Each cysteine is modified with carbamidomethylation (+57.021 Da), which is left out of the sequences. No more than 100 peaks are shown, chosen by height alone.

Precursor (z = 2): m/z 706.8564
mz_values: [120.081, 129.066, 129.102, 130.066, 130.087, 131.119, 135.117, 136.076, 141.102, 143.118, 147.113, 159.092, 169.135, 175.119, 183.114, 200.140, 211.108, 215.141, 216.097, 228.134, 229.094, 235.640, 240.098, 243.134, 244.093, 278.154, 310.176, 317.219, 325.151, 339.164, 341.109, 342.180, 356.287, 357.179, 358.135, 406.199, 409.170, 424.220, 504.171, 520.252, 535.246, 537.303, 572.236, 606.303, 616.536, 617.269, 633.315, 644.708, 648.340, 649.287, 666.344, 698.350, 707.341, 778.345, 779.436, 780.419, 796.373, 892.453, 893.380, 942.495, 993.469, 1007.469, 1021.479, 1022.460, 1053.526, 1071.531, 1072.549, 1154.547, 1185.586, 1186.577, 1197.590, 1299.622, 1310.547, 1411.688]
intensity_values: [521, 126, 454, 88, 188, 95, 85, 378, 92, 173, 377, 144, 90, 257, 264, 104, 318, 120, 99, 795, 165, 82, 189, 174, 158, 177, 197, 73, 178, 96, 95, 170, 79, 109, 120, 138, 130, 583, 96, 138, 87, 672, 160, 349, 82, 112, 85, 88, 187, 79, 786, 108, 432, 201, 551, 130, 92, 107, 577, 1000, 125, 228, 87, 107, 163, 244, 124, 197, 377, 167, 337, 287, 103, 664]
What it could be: {"LNNEYLELNYK": "confident, 99%"}
Mods: none; Molecular formula: C64H97N15O21; Calculated monoisotopic mass: 1411.6983 Da; Error: -0.1 ppm; Share of listed intensity explained: 55%; Cleavages seen: 10 of 10; From protein: Neprilysin (MME, P08473); Species: Homo sapiens; Residues whose order the peaks leave open: none
Explained peaks: y1-H2O = 129.102, y1-NH3 = 130.087, imm(Y) = 136.076, y1 = 147.113, a2 = 200.140, b2-NH3 = 211.108, int. LE-CO = 215.141, int. NE-CO = 216.097, b2 = 228.134, int. NN = 229.094, int. LE = 243.134, int. NE = 244.093, y2 = 310.176, b3-NH3 = 325.151, int. ELN-H2O = 339.164, b3 = 342.180, int. ELN = 357.179, int. NNE = 358.135, int. EYL = 406.199, y3 = 424.220, y4 = 537.303, y5-H2O = 648.340, y5 = 666.344, precursor-NH3++ = 698.350, y6 = 779.436, y7 = 942.495, y8-H2O = 1053.526, y8 = 1071.531, y9 = 1185.586, y10 = 1299.622

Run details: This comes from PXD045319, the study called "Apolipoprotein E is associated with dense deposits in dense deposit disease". Taxonomy: Homo sapiens. Sample details: material: laser-microdissected glomeruli (FFPE kidney biopsy). The peptides result from digestion with trypsin.